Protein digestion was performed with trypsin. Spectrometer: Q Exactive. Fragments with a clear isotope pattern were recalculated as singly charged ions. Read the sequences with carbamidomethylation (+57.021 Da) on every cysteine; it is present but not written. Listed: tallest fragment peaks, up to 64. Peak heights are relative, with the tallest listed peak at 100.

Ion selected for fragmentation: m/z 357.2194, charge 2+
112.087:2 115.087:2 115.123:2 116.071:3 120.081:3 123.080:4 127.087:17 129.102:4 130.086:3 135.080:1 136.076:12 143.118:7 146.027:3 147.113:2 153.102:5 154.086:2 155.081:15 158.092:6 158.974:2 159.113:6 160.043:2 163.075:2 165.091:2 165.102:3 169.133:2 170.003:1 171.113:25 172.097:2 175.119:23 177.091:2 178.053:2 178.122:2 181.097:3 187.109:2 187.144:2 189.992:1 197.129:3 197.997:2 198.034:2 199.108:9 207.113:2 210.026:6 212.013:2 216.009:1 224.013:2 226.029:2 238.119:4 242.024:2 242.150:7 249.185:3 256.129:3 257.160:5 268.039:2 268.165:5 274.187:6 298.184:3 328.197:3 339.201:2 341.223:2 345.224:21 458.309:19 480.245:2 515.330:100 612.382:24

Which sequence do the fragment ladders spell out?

Precursor at m/z 357.2194 and 2+, hence neutral mass 712.424 Da.

y series | from C-terminus | start H2O + H+ (19.018):
y1 175.119: +156.101 = R
y2 274.187: +99.068 = V
y3 345.224: +71.037 = A
y4 458.309: +113.085 = L/I
y5 515.330: +57.021 = G
y6 612.382: +97.052 = P
Difference between MH+ and the last y ion: 101.05 = T

The b ladder begins at 1.007 (a proton) and is read from the N-terminus:
b2 199.108: +198.101 = tentatively P + T, order unknown
b3 256.129: +57.021 = G

Assigned peptide TPGLAVR, theoretical mass 712.423 Da. Caveat: nothing in these steps tells L from I.

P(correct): 99%
Labelled peaks: y(5) 515.330, a(2) 171.113, y(6) 612.382, y(1) 175.119, y(3) 345.224, y(4) 458.309, int(PG-CO) 127.087, int(PG) 155.081, b(2) 199.108, int(GLA) 242.150, y(1)-NH3 158.092, y(2) 274.187, int(PGL) 268.165, y(2)-NH3 257.160, b(3)-H2O 238.119, y(6)-NH3 2+ 298.184, b(3) 256.129, y(3)-NH3 328.197, b(2)-H2O 181.097, immonium R-NH3 112.087, int(PGLA) 339.201